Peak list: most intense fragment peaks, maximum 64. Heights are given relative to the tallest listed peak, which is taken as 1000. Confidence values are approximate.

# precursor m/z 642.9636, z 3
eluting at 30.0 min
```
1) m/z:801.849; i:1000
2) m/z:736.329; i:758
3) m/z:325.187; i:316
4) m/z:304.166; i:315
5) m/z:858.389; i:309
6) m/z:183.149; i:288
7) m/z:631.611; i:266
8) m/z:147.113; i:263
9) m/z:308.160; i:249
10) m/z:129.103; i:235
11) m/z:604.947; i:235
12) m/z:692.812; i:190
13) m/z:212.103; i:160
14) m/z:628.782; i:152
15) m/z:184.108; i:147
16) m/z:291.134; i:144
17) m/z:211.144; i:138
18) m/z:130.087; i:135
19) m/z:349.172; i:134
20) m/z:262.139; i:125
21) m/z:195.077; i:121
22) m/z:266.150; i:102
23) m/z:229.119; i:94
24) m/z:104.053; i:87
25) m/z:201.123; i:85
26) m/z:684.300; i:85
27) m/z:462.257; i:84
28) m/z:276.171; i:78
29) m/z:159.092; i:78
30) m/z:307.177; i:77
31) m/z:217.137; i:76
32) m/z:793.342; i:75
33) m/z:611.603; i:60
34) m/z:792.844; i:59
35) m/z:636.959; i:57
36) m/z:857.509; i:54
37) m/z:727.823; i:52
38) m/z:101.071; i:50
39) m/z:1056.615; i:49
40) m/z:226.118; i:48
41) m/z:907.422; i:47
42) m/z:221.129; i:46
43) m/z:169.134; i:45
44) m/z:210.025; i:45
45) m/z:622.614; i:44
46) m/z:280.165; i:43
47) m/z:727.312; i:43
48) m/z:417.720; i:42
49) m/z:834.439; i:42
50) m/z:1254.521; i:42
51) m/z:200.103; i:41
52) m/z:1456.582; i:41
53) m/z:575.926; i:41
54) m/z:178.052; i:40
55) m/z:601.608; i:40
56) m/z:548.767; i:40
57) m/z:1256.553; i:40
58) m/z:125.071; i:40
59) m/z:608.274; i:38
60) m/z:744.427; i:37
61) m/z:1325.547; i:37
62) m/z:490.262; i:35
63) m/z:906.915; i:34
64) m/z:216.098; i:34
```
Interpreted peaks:
801.849 y13^2
736.329 y12^2
325.187 b3
858.389 y14^2
183.149 PI-28 internal
147.113 y1
308.160 b3-17
129.103 y1-18
604.947 y15^3
692.812 y11^2
212.103 b2
628.782 y10^2
184.108 a2
211.144 PI internal
130.087 y1-17
349.172 y3
262.139 y2
195.077 b2-17
104.053 imm M
201.123 LS internal
684.300 y11-17^2
462.257 y4
307.177 b3-18
793.342 y13-17^2
792.844 y13-18^2
636.959 parent-18^3
101.071 imm Q
907.422 y15^2 iso1
417.720 y7^2
834.439 y7
548.767 y9^2
1256.553 y10
906.915 y15^2
216.098 SQ internal
Suggested sequence: NPIMSQC[Carbamidomethyl]FDRSELSDK, high
Mods: carbamidomethylation on C7; Chemical formula: C79H127N23O29S2; Calculated mass: 1925.8611 Da; Matched intensity: 74%

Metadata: Taxon: Homo sapiens. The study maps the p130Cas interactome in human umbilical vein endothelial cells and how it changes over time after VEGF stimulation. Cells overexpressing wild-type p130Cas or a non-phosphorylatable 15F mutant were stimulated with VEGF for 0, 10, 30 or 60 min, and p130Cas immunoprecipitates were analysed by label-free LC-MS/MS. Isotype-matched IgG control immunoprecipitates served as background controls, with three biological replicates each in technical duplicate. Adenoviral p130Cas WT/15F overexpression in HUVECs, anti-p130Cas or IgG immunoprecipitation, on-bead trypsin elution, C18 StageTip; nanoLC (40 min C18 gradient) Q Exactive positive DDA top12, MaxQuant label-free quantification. The sample: strain: HUVEC; material: endothelial cell lysate immunoprecipitate; treatment: untreated; time: 0 min; method: nanoLC-MS/MS Q Exactive, label-free DDA. Digestion of the proteins employed trypsin. Ions fragmented via HCD.